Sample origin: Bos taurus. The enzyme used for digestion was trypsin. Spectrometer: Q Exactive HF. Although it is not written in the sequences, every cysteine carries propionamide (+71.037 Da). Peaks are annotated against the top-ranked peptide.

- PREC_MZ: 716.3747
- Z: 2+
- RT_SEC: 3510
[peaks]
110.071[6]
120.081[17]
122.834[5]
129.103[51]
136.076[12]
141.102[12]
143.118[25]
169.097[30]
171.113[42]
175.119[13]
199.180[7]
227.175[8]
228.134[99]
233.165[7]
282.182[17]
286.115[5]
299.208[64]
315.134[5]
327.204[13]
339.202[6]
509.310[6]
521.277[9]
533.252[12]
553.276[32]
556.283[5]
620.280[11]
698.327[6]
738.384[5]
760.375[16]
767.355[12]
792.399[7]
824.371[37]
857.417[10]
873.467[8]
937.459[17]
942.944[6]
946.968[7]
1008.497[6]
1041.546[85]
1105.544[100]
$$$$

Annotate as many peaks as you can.
* 175.119 = y(1)
* 533.252 = y(4)
* 620.280 = y(5)
* 767.355 = y(6)
* 824.371 = y(7)
* 937.459 = y(8)
* 1008.497 = y(9)
* 1105.544 = y(10)
* 553.276 = y(10)(2+)
* 171.113 = b(2)
* 228.134 = b(3)
* 327.204 = b(4)
* 556.283 = y(5)-CH4SO
* 760.375 = y(7)-CH4SO
* 1041.546 = y(10)-CH4SO
* 521.277 = y(10)-CH4SO(2+)
* 143.118 = a(2)
* 299.208 = a(4)
* 141.102 = internal PA-CO
* 169.097 = internal PA
* 282.182 = internal PAL
* 339.202 = internal PALG
* 120.081 = imm(F)

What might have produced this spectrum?
AVGVPALGFSPM(+15.99)NR
Confidence: very strong, 99%